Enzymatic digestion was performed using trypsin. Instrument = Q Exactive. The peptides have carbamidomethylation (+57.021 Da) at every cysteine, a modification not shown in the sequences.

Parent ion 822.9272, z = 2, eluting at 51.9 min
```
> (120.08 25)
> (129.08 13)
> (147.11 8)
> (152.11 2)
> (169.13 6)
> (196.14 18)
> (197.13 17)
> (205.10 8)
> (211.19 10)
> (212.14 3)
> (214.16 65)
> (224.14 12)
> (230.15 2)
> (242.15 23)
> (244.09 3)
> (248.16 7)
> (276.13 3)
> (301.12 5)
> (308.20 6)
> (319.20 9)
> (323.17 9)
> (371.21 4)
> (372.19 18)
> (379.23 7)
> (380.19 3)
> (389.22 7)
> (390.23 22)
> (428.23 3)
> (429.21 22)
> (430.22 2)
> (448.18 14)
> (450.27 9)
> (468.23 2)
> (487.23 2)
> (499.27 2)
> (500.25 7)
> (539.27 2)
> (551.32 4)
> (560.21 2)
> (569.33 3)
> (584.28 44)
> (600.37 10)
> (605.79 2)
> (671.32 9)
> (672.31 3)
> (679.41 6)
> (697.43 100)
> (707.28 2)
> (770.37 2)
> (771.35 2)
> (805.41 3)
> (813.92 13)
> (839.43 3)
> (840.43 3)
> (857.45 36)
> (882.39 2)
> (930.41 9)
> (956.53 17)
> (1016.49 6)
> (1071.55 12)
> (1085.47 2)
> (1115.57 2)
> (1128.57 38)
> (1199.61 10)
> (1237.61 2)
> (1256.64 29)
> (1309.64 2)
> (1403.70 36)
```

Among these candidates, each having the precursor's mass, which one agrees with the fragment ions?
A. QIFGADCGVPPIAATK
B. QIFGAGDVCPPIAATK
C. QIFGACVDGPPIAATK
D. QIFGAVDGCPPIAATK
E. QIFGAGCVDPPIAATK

B (QIFGAGDVCPPIAATK). The b and y ion matches total 12 for A, 15 for B, 12 for C, 13 for D and 13 for E.

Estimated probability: 0.99
Fragment ions:
y1: 147.11
y2: 248.16
y3: 319.20
y4: 390.23
y6: 600.37
y7: 697.43
y8: 857.45
y9: 956.53
y10: 1071.55
y11: 1128.57
y12: 1199.61
y13: 1256.64
y14: 1403.70
b2: 242.15
b3: 389.22
y2-H2O: 230.15
y7-H2O: 679.41
y8-H2O: 839.43
y8-NH3: 840.43
b2-H2O: 224.14
b3-H2O: 371.21
b3-NH3: 372.19
b4-H2O: 428.23
b4-NH3: 429.21
b5-H2O: 499.27
b5-NH3: 500.25
b7-H2O: 671.32
b8-H2O: 770.37
b9-H2O: 930.41
b12-H2O: 1237.61
b13-NH3: 1309.64
a2: 214.16
precursor-H2O++: 813.92
internal FG: 205.10
internal AGD: 244.09
internal FGA: 276.13
internal GAGD: 301.12
internal PPI: 308.20
internal PPIA: 379.23
internal PPIAA: 450.27
internal CPPI: 468.23
internal PPIAAT: 551.32
imm F: 120.08